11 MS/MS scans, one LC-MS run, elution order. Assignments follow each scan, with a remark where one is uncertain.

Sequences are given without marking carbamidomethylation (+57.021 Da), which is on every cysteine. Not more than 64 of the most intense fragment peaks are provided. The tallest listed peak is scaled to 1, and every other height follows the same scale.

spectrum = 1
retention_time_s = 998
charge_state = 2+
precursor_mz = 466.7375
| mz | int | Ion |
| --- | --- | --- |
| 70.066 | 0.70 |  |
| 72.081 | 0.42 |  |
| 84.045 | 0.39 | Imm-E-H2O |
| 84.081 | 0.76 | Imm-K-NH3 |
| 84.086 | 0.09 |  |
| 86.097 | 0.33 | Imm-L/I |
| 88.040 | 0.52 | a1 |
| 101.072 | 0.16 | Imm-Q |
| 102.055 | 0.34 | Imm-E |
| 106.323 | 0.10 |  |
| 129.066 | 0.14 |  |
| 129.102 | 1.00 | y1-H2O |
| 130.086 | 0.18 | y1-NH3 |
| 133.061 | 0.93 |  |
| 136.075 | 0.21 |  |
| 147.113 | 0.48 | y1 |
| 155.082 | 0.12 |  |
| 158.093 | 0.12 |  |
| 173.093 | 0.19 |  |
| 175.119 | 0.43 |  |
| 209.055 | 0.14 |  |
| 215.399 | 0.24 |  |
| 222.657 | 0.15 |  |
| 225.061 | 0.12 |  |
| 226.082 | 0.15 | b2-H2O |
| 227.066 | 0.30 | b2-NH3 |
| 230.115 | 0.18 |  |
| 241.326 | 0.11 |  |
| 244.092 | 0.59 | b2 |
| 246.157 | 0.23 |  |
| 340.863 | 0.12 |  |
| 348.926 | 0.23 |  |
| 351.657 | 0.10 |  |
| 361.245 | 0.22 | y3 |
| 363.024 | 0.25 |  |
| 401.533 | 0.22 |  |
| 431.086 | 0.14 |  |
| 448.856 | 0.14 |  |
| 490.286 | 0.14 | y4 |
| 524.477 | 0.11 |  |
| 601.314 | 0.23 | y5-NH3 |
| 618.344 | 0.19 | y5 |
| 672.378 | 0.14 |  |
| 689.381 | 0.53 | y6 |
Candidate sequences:
1) DQAQETLK - confident, 99%
Error: -0.7 ppm
Matched intensity: 52%

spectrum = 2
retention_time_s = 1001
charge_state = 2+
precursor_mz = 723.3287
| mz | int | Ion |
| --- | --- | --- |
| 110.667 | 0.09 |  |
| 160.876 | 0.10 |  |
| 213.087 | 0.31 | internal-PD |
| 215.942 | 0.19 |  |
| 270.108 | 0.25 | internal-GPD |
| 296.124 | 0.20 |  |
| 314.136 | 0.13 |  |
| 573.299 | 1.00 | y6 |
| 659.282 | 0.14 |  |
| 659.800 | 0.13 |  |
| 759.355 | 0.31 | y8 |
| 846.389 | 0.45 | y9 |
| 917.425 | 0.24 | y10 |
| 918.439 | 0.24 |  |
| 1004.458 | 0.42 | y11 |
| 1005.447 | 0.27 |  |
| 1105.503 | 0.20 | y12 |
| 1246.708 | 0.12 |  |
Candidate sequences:
1) AGPDTSASGEPGANSK - probable, 90%
Error: -0.1 ppm
Matched intensity: 66%

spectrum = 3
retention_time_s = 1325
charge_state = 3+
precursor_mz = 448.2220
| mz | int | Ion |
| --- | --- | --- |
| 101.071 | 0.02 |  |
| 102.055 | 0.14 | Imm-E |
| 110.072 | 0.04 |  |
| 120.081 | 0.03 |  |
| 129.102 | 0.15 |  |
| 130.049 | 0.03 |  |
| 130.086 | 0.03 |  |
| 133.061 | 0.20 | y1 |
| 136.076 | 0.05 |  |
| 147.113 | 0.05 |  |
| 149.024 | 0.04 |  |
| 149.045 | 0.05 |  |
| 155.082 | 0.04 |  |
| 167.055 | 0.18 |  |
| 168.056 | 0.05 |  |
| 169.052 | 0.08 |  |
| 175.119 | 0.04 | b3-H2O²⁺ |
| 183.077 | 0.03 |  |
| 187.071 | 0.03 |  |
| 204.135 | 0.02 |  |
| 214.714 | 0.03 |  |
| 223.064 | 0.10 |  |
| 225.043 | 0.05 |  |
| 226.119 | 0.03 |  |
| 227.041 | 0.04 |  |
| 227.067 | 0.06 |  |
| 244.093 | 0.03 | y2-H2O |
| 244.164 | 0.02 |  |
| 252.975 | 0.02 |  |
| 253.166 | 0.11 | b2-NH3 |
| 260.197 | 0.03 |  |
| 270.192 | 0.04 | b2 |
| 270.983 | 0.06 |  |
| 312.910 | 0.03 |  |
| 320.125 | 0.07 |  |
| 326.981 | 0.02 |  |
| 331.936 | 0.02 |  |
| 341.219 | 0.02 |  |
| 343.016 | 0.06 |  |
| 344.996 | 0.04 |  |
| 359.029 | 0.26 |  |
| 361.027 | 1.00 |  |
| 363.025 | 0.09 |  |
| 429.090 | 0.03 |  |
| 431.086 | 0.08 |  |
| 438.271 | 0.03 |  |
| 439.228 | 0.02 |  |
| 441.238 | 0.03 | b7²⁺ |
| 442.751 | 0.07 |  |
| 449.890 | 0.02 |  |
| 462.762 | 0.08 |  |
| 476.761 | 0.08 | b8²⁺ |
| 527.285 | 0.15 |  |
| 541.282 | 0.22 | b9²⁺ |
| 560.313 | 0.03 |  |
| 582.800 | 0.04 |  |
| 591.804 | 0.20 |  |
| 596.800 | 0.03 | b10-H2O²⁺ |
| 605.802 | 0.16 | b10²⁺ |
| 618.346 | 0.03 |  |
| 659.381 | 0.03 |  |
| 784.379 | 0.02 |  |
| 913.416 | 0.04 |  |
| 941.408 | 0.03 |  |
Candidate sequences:
1) LRPTRPCAEEN - confident, 99%
Error: -1.3 ppm
Matched intensity: 22%

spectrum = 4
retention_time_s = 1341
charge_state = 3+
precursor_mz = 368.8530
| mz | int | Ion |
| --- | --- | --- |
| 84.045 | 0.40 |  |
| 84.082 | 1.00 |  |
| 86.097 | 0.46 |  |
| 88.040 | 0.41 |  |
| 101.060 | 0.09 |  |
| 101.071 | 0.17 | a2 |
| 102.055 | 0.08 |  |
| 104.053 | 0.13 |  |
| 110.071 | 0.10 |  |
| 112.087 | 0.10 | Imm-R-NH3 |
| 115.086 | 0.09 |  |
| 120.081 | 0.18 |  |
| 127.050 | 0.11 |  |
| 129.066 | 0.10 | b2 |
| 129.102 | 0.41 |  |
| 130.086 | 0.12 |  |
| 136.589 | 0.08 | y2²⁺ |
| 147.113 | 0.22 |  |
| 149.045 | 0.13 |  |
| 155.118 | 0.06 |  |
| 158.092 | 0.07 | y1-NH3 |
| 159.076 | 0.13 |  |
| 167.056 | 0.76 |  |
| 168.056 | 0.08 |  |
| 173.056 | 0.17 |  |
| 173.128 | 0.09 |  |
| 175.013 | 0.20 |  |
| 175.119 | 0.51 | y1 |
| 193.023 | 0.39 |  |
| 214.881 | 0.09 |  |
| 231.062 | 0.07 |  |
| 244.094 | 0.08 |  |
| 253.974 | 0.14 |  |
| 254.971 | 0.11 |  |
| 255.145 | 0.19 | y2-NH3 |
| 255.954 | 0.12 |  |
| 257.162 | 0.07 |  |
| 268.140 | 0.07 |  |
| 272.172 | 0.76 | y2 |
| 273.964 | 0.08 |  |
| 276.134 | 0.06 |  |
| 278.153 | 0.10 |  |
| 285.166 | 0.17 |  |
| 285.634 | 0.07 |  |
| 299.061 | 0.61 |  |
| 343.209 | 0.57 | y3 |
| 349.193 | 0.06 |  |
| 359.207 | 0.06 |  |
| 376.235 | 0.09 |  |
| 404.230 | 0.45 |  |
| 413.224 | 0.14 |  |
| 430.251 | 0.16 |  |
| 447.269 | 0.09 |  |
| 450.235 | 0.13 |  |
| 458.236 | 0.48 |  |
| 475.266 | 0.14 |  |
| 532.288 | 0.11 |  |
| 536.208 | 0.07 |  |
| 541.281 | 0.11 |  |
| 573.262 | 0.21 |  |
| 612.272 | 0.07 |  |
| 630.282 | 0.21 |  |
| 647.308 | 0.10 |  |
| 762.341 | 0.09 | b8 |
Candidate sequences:
1) AGNATYPSAPR - probable, 90%
Error: +1.1 ppm
Matched intensity: 20%
Likely interfering peptide: RQQQLTAMK/3 at m/z 368.54, with y1 147.113, y2 278.153, b2 285.166, y3 349.193, b3 413.224, y4 450.235, b4 541.281

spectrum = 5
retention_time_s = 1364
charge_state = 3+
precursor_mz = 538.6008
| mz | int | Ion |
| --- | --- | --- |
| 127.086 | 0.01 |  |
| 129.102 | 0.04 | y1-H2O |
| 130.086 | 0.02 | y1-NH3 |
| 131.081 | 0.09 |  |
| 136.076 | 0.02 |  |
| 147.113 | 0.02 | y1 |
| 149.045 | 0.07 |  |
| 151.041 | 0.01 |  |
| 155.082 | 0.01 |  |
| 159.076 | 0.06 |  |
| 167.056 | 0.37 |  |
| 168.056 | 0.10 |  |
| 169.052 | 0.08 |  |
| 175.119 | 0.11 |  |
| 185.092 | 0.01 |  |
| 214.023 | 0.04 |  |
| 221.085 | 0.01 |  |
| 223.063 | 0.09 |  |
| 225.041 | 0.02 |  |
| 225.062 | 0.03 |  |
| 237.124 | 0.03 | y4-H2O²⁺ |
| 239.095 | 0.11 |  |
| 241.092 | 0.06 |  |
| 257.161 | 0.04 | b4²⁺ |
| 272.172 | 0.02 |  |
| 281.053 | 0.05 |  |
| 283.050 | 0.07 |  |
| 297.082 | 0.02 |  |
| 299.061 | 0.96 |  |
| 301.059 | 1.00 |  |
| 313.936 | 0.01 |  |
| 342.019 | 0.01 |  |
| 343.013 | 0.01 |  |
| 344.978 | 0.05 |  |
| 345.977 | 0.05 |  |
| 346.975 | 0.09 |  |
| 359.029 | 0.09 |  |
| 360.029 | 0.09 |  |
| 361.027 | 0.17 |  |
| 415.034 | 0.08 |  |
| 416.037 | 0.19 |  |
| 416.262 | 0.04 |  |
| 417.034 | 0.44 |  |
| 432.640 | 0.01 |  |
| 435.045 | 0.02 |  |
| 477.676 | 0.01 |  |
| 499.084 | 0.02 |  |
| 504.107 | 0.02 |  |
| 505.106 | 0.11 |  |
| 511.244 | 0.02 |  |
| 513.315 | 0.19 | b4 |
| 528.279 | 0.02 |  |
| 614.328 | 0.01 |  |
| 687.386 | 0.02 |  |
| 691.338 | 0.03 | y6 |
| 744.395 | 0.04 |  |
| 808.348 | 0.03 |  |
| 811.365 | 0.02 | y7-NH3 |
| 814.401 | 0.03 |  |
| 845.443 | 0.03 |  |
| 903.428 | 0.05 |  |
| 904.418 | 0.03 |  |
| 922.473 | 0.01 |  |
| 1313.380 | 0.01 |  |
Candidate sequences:
1) KVREGESHAENETK - possible, 60%

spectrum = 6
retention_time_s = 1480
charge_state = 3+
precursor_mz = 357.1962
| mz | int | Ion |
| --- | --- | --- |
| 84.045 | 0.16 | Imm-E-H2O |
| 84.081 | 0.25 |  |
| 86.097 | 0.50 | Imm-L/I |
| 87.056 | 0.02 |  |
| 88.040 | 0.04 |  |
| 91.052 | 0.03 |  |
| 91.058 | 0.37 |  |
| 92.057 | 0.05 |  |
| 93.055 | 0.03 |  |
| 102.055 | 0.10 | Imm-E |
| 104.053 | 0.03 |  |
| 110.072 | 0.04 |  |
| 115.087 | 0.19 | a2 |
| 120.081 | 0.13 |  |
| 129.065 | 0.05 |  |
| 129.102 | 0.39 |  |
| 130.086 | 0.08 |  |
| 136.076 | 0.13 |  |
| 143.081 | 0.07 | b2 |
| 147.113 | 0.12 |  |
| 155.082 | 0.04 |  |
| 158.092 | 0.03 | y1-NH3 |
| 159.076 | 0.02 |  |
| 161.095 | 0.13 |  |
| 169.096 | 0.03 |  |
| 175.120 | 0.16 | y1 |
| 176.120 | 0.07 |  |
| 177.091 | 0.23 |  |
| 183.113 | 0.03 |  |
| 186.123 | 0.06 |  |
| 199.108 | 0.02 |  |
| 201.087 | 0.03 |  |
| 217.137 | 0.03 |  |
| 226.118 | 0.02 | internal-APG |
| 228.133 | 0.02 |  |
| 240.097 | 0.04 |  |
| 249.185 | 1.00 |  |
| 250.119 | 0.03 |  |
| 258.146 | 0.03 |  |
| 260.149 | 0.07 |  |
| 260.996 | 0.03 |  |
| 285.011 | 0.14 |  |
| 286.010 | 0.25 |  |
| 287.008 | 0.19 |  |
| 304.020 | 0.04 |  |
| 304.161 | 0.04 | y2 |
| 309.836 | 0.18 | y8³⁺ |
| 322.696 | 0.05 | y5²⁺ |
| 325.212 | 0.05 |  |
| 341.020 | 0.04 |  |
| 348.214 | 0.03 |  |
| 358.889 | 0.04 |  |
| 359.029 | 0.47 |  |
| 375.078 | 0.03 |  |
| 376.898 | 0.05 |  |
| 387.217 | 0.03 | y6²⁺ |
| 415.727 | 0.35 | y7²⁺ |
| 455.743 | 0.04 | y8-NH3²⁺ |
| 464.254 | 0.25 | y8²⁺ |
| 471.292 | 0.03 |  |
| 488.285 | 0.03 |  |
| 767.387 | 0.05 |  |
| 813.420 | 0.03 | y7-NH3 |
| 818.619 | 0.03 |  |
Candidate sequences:
1) AAPGEALRER - confident, 99%
Error: -0.8 ppm
Matched intensity: 30%

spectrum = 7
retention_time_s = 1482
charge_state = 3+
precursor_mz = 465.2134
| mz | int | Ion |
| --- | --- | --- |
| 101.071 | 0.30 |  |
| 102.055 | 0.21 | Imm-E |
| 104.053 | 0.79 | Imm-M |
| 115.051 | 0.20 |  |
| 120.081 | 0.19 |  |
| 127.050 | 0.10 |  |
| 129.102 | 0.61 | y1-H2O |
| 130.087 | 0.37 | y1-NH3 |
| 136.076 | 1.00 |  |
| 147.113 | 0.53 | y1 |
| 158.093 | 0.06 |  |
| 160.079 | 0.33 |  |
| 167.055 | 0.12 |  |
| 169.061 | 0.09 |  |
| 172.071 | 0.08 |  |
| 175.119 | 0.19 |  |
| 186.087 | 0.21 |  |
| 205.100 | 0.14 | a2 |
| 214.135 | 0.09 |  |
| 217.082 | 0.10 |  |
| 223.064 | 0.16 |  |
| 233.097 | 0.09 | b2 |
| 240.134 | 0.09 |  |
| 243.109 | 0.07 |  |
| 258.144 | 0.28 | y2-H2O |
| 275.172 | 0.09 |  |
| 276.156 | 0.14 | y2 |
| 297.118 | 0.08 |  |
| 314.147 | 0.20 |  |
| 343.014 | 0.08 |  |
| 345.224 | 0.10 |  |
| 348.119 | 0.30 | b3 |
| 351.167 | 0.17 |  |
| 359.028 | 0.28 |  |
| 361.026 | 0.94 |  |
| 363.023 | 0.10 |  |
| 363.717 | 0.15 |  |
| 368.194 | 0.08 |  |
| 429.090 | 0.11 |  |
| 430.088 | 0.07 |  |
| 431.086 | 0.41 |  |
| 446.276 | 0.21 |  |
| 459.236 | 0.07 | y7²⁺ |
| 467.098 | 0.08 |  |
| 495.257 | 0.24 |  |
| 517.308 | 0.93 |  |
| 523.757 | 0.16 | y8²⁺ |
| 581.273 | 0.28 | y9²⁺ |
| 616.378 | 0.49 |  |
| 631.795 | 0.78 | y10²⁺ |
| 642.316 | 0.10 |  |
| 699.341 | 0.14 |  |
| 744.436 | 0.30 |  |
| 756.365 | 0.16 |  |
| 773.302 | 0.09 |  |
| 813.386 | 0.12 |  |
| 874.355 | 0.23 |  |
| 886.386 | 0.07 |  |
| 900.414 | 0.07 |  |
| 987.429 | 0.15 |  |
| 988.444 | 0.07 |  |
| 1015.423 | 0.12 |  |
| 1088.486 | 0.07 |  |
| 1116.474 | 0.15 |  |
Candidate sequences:
1) MTDEERNELEK - confident, 99%
Error: -0.5 ppm
Matched intensity: 32%
Likely interfering peptide: ANQVATGIR/2 at m/z 465.26, with y1 175.119, b2 186.087, b3 314.147, y3 345.224, y5 517.308, y6 616.378, b7 642.316, y7 744.436

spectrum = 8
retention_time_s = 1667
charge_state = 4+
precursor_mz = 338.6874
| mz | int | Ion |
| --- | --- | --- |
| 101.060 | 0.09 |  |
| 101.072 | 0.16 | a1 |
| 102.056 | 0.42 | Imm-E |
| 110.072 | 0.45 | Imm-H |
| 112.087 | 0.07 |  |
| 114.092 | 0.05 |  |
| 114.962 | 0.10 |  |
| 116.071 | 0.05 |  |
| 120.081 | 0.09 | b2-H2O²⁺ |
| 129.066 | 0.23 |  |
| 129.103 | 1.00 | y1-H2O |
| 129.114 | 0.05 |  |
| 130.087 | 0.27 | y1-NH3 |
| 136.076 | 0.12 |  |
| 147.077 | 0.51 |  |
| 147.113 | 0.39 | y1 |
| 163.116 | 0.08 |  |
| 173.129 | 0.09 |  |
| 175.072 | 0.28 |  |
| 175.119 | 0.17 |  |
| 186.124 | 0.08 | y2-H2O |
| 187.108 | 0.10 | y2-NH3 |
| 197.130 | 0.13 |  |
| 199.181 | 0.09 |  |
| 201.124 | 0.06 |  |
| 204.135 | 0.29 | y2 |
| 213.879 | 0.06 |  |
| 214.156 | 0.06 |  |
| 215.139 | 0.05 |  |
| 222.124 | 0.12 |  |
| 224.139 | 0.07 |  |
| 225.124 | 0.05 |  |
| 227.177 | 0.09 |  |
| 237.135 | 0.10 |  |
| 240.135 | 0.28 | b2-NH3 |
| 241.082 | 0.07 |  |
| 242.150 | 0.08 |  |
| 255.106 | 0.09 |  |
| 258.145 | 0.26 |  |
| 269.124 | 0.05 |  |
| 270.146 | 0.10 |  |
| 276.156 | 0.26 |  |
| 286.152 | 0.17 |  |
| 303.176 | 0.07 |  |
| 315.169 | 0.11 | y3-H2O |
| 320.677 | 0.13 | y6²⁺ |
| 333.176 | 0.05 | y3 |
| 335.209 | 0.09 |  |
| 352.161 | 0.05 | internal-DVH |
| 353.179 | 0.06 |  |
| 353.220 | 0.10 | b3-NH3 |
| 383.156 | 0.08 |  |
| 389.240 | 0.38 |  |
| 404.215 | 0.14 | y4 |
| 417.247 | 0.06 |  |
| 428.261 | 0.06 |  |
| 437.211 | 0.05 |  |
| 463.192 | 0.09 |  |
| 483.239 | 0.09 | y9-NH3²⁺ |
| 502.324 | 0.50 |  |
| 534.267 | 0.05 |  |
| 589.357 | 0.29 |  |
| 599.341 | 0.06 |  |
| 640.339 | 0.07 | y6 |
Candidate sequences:
1) QKLQDVHVAEGK - probable, 90%
Error: -3.7 ppm
Matched intensity: 43%

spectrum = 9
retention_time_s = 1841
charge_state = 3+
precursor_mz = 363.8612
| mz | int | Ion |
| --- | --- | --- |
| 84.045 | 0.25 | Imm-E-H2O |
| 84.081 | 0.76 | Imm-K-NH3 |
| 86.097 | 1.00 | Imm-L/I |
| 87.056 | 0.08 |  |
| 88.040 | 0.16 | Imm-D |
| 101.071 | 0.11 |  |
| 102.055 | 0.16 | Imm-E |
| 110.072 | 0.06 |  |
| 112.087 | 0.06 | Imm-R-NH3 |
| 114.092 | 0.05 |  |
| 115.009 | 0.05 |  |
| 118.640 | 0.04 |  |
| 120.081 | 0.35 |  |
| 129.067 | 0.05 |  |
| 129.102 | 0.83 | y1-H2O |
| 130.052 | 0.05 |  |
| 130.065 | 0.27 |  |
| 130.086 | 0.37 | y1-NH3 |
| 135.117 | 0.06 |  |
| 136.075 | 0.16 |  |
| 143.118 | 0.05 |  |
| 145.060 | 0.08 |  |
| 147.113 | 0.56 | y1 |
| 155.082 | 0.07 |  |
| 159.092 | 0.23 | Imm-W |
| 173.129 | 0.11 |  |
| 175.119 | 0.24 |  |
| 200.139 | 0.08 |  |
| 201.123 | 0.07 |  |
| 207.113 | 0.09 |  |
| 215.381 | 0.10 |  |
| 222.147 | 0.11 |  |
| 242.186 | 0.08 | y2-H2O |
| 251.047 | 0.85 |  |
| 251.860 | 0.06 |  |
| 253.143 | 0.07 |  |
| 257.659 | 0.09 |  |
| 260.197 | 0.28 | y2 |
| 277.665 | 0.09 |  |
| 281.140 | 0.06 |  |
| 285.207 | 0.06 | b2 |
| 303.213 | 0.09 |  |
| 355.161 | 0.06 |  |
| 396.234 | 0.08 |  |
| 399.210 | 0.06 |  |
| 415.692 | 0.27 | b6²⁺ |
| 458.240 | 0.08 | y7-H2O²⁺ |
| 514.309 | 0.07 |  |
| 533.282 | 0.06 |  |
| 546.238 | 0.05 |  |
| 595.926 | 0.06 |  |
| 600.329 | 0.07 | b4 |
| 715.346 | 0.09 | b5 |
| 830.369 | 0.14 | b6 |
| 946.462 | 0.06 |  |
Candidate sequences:
1) RKWEDDLK - confident, 98%
Error: +0.3 ppm
Matched intensity: 57%

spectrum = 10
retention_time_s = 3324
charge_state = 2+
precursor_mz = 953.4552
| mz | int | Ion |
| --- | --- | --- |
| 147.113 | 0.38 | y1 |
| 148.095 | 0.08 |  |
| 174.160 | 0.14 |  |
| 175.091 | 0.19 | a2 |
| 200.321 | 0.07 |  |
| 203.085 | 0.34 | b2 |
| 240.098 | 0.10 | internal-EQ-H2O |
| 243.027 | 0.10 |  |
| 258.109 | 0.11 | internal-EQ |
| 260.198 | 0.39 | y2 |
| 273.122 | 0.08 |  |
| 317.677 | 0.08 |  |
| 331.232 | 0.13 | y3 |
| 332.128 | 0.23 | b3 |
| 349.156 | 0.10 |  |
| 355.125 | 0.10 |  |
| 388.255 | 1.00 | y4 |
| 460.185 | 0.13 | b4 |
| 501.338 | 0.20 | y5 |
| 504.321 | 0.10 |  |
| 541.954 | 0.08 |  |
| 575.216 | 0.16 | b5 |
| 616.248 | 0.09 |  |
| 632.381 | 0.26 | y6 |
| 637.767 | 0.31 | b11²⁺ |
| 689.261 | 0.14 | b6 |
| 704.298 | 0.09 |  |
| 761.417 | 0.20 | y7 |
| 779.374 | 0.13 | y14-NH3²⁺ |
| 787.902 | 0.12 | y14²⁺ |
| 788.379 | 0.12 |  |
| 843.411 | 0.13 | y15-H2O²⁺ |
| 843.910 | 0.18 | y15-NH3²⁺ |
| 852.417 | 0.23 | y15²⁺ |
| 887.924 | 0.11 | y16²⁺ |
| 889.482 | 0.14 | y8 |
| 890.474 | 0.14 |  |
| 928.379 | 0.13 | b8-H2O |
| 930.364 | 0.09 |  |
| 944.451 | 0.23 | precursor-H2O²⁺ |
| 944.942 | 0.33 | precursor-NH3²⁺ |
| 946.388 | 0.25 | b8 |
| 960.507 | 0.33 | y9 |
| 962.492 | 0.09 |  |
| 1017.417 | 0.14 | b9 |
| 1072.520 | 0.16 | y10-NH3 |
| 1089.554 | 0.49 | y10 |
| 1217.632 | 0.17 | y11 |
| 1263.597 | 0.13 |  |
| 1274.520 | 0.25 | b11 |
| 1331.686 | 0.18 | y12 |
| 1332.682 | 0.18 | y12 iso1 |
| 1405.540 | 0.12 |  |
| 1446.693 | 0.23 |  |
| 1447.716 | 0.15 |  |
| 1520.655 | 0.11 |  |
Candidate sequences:
1) MAEQDNKEAQEMIGALK - confident, 99%
Error: -0.7 ppm
Matched intensity: 78%

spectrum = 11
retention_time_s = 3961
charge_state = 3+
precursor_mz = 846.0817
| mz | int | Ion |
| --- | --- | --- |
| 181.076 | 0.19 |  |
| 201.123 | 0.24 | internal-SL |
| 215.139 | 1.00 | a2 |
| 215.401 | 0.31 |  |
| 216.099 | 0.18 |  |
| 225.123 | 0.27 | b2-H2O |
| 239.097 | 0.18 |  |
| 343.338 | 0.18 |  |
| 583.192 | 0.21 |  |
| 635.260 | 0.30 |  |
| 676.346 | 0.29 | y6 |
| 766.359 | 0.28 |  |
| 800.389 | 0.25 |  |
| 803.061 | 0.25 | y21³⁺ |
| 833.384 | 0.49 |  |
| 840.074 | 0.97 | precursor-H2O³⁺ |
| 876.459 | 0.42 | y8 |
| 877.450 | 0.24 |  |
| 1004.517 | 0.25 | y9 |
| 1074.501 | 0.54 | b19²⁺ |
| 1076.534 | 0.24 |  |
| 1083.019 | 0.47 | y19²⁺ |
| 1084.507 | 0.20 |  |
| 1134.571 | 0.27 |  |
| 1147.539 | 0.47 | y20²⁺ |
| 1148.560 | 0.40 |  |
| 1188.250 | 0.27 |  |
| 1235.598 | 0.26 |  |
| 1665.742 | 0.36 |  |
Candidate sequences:
1) ELESSEDRLDKTEQSLASELEK - probable, 90%
Error: +1.8 ppm
Matched intensity: 52%

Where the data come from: Sampled organism(s): Homo sapiens. The sample: strain: Saos-2; material: cells; extract: co-immunoprecipitate. The protein sample was treated with trypsin for digestion. Recorded with HCD fragmentation (instrument: Q Exactive HF).